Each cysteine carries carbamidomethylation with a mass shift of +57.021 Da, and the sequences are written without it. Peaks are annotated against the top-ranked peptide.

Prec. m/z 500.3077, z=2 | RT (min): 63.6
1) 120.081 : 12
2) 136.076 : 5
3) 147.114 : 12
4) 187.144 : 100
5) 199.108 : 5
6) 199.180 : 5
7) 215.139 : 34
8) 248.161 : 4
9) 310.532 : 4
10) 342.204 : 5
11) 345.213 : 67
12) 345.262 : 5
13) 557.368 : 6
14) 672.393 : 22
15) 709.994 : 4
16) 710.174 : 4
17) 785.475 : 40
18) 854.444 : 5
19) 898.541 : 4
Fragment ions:
147.114	y1
248.161	y2
345.213	y3
557.368	y5
672.393	y6
785.475	y7
215.139	b2
187.144	a2
199.108	internal PT
342.204	internal LLD
What it could be:
1. TLLDLVPTK, 0.99
Modifications: none
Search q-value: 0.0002
Organism: Aspergillus oryzae

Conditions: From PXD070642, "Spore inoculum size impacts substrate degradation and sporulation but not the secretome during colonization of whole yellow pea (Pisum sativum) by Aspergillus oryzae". Species listed for the study: Lathyrus oleraceus and Aspergillus oryzae RIB40. enzyme=trypsin. Analysis was carried out on Orbitrap Exploris 480.